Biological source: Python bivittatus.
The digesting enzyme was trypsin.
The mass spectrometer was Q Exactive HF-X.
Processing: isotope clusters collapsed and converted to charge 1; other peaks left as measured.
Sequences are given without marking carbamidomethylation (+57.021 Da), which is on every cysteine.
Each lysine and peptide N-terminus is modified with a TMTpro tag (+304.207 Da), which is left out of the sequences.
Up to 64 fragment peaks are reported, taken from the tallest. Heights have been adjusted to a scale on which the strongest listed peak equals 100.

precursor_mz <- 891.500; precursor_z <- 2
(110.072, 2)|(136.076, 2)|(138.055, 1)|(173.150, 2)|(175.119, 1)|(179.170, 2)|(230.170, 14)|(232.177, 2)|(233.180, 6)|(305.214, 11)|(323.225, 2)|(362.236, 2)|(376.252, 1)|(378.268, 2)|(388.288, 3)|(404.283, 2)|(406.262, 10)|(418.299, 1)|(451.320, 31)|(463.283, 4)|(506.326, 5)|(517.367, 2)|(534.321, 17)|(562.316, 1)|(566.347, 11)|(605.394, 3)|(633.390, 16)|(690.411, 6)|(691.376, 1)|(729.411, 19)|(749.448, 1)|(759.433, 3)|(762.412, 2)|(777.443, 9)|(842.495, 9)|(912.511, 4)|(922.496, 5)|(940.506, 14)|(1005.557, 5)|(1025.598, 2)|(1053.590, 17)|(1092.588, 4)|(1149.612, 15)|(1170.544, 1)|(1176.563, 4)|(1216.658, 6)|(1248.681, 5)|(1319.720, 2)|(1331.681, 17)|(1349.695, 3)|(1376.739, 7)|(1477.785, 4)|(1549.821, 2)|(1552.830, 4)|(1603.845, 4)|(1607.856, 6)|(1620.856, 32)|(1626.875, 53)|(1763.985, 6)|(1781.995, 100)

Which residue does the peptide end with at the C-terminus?
K, lysine.

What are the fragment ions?
451.320 is y1 +K, 566.347 is y2 +D, 729.411 is y3 +Y, 842.495 is y4 +I, 1005.557 is y5 +Y, 1092.588 is y6 +S, 1149.612 is y7 +G, 1248.681 is y8 +V, 1319.720 is y9 +A, 1376.739 is y10 +G, 406.262 is b1 +T, 463.283 is b2 +G, 534.321 is b3 +A, 633.390 is b4 +V, 690.411 is b5 +G, 777.443 is b6 +S, 940.506 is b7 +Y, 1053.590 is b8 +I, 1216.658 is b9 +Y, 1331.681 is b10 +D, 759.433 is b6-H2O, 922.496 is b7-H2O, 378.268 is a1, 506.326 is a3, 605.394 is a4, 749.448 is a6, 912.511 is a7, 1025.598 is a8, 1781.995 is prec, 136.076 is immonium Y, 305.214 is whole tag

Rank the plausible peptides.
TGAVGSYIYDK
Match confidence: 0.99
Next best: -